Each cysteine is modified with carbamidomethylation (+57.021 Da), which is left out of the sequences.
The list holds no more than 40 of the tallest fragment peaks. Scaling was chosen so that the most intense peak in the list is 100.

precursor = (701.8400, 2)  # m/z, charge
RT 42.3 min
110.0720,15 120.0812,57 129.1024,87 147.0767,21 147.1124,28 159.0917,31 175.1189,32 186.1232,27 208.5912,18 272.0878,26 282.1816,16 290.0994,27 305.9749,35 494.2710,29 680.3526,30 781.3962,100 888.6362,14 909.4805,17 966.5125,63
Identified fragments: 781.40 is y6+; 966.51 is y8+; 120.08 is immonium F; 175.12 is y1+; 159.09 is immonium W; 680.35 is y5+; 494.27 is y4+; 290.10 is b3+; 186.12 is int(GK); 272.09 is b3-H2O+; 147.08 is a2+
Proposed peptides:
1. SSDFGKTWGVYR (confidence 0.99)
Modified residues: none; Formula: C64H91N17O19; Calculated mass: 1401.6677 Da; Precursor mass error: -1.6 ppm; Backbone bonds with an ion: 6 of 11; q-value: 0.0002; From protein: Laminin subunit beta-1 (LAMB1, P07942); Neutral mass: 1401.665 Da

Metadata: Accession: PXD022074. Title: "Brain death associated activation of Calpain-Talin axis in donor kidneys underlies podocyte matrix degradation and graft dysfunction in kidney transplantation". The analysed material came from Homo sapiens. Sample details: run type: fraction series; material: kidney cortex biopsy, pooled; fraction: gel slice 05. enzyme=trypsin. Instrument: Q Exactive HF.